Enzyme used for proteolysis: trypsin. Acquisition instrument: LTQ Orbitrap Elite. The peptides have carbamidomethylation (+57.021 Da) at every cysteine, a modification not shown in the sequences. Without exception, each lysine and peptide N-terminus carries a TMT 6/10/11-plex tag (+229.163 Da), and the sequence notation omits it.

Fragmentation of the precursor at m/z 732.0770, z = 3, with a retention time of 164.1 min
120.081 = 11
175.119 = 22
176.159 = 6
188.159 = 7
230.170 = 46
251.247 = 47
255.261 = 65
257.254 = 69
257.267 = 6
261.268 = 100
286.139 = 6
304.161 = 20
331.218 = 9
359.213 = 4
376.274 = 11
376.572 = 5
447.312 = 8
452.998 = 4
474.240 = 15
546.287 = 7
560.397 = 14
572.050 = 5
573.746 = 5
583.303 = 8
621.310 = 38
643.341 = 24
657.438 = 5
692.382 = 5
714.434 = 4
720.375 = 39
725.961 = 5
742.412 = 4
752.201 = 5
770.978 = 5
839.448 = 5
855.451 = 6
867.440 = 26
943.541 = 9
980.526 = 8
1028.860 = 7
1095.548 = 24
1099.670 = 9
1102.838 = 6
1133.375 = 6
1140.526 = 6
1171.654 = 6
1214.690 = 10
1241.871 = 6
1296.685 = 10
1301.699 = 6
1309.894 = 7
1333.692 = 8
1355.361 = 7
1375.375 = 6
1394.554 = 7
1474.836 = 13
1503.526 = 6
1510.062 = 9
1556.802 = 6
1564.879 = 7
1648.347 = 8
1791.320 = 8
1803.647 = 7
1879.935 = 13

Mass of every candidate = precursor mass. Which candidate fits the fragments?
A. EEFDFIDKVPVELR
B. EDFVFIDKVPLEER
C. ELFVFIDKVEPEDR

Candidate B.

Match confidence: very strong, 99%
Matched peaks:
| m/z | ion |
|---|---|
| 175.119 | y1 |
| 304.161 | y2 |
| 546.287 | y4 |
| 643.341 | y5 |
| 742.412 | y6 |
| 1099.670 | y7 |
| 1214.690 | y8 |
| 1474.836 | y10 |
| 359.213 | b1 |
| 474.240 | b2 |
| 621.310 | b3 |
| 720.375 | b4 |
| 867.440 | b5 |
| 980.526 | b6 |
| 1095.548 | b7 |
| 331.218 | a1 |
| 692.382 | a4 |
| 839.448 | a5 |
| 120.081 | F immonium |
| 230.170 | intact tag |